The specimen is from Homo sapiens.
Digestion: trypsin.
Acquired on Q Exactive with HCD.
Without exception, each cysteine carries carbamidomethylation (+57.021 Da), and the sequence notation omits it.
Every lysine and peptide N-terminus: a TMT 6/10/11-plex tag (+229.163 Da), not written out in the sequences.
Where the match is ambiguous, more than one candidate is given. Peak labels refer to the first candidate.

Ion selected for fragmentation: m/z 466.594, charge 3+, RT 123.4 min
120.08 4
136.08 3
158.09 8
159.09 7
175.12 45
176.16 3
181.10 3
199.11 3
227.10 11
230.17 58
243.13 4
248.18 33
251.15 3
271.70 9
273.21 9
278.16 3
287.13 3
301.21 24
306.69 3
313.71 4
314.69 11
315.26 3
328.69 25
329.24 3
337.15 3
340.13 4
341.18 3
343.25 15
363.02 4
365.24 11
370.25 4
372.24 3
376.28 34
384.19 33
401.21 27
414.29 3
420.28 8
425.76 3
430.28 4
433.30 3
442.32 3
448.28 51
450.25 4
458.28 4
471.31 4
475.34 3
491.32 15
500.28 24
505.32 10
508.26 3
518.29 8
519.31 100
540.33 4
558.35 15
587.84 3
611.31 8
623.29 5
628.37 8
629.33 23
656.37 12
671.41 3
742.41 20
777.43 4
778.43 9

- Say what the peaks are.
  * 175.12 = y1 +R
* 401.21 = y3 +PE
* 500.28 = y4 +V
* 629.33 = y5 +Q(deam)
* 742.41 = y6 +L
* 301.21 = b1 +A
* 448.28 = b2 +F
* 519.31 = b3 +A
* 656.37 = b4 +H
* 328.69 = b4²⁺
* 158.09 = y1-NH3
* 287.13 = y2-NH3
* 384.19 = y3-NH3
* 611.31 = y5-H2O
* 273.21 = a1
* 420.28 = a2
* 491.32 = a3
* 628.37 = a4
* 199.11 = internal PE-CO
* 227.10 = internal PE
* 243.13 = internal LQ(deam)
* 251.15 = internal HL
* 120.08 = immonium F
* 230.17 = tag ion

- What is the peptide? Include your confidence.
  1. AFAHLQ(deam)VPER | 99%

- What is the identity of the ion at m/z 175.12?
  mz=175.12; ion=y1; description=the last residue (R), charge 1+